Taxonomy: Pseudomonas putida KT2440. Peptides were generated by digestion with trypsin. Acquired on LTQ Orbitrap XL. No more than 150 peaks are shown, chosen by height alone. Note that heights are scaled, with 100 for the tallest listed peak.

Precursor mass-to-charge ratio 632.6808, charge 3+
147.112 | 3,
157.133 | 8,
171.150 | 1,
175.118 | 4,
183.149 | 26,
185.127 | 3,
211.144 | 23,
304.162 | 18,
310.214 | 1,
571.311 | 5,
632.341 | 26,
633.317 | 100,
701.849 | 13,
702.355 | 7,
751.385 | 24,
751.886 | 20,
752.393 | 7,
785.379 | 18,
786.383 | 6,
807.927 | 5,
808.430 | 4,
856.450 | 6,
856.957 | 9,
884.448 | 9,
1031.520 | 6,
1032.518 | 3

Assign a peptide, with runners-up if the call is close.
- LAPLVGADKFVGAYEAFK (0.90)

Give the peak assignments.
183.149	PL-CO internal
751.385	y14^2
211.144	PL internal
751.886	y14^2+i
304.162	FVG internal
785.379	y7
701.849	y13^2
856.957	y16^2+i
884.448	y8
157.133	a2
752.393	y14^2+2i
702.355	y13^2+i
856.450	y16^2
1031.520	y9
786.383	y7+i
807.927	y15^2
808.430	y15^2+i
147.112	y1
185.127	b2
1032.518	y9+i
310.214	PLV internal